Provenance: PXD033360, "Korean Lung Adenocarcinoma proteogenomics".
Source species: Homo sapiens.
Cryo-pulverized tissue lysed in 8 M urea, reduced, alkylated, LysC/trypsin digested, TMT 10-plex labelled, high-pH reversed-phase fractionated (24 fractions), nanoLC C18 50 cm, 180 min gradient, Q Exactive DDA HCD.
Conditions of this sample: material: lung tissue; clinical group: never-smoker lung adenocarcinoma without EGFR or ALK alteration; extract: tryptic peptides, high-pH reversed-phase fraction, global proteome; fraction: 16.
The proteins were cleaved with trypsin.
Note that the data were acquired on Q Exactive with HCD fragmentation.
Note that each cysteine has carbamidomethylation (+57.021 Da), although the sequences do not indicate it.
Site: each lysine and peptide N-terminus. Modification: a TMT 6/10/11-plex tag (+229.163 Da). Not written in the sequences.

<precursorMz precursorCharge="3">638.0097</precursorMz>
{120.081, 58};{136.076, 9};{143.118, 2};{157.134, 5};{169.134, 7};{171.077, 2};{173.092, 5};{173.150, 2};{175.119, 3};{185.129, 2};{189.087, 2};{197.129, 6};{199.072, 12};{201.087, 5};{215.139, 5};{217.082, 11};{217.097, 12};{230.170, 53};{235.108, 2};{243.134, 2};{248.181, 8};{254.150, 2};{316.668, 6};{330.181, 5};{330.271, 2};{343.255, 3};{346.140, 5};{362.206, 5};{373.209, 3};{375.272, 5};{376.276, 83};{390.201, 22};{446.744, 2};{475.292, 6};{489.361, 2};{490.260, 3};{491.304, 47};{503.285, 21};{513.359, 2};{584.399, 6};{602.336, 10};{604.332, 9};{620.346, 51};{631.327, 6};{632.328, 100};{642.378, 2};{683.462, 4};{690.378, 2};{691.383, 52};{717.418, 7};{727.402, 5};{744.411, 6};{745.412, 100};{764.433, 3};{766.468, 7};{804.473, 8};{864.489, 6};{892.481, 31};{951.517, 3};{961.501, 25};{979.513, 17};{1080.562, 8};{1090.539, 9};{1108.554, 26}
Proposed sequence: CLELFSELAEDK 99%
Molecular formula: C79[13C]8H140N16[15N]2O27S
Monoisotopic mass: 1911.0065 Da
Matched intensity: 88%
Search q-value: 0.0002
Protein: Heat shock protein HSP 90-beta (HSP90AB1, P08238)
Residues: 412-423
Organism: Homo sapiens
Measured neutral mass: 1911.007 Da
Labelled peaks:
* 745.412 = b_4+
* 632.328 = b_3+
* 376.276 = y_1+
* 120.081 = immonium F
* 230.170 = whole tag
* 691.383 = y_4+
* 620.346 = y_3+
* 491.304 = y_2+
* 892.481 = b_5+
* 1108.554 = b_7+
* 961.501 = b_6-H2O+
* 390.201 = b_1+
* 503.285 = b_2+
* 979.513 = b_6+
* 199.072 = internal SE-H2O
* 217.097 = internal FS-H2O
* 217.082 = internal SE
* 602.336 = y_3-H2O+
* 604.332 = a_3+
* 1090.539 = b_7-H2O+
* 804.473 = y_5+
* 1080.562 = a_7+
* 717.418 = a_4+
* 864.489 = a_5+
* 475.292 = a_2+
* 157.134 = internal LA-CO
* 201.087 = internal AE
* 727.402 = b_4-H2O+
* 362.206 = a_1+
* 173.092 = internal AE-CO
* 215.139 = internal LE-CO
* 951.517 = a_6+
* 185.129 = internal LA
* 189.087 = internal SE-CO
* 243.134 = internal LE
* 235.108 = internal FS